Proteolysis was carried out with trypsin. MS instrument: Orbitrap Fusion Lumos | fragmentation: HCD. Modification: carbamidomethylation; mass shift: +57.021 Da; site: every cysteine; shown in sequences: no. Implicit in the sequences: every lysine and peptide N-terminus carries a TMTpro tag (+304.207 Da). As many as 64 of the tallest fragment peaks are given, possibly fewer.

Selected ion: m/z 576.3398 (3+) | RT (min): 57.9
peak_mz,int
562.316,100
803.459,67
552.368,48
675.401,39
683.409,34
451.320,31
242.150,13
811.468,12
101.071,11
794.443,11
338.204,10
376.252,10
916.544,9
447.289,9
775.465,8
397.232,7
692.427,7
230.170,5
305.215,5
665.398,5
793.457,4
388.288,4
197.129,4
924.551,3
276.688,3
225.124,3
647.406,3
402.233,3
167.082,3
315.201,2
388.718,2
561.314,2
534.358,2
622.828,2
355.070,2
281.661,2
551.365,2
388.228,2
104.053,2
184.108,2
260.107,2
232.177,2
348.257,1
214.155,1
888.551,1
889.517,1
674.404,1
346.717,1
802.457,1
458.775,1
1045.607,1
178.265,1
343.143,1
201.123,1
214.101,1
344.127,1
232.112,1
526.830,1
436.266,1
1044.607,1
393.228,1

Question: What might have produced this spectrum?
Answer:
- AADLQIQMTK [almost certain]

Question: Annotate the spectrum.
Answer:
y1+: 451.320
y2+: 552.368
y2++: 276.688
y3+: 683.409
y4+: 811.468
y5+: 924.551
b1+: 376.252
b2+: 447.289
b3+: 562.316
b4+: 675.401
b5+: 803.459
b6+: 916.544
b7+: 1044.607
y2-H2O+: 534.358
y3-H2O+: 665.398
y4-H2O+: 793.457
y4-NH3+: 794.443
y4-H2O++: 397.232
a1+: 348.257
a4+: 647.406
a5+: 775.465
a6+: 888.551
int LQ-CO: 214.155
int QM-CO: 232.112
int LQ: 242.150
int QM: 260.107
imm. Q: 101.071
imm. M: 104.053
intact tag: 305.215
b7+ isotope: 1045.607

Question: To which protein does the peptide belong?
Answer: Branched-chain-amino-acid aminotransferase, mitochondrial (Bcat2, O35855), residues 34 to 43 (other genes whose proteins hold it: 1).

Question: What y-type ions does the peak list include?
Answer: y1, y2, y3, y4 and y5.

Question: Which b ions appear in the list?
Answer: b1, b2, b3, b4, b5, b6 and b7.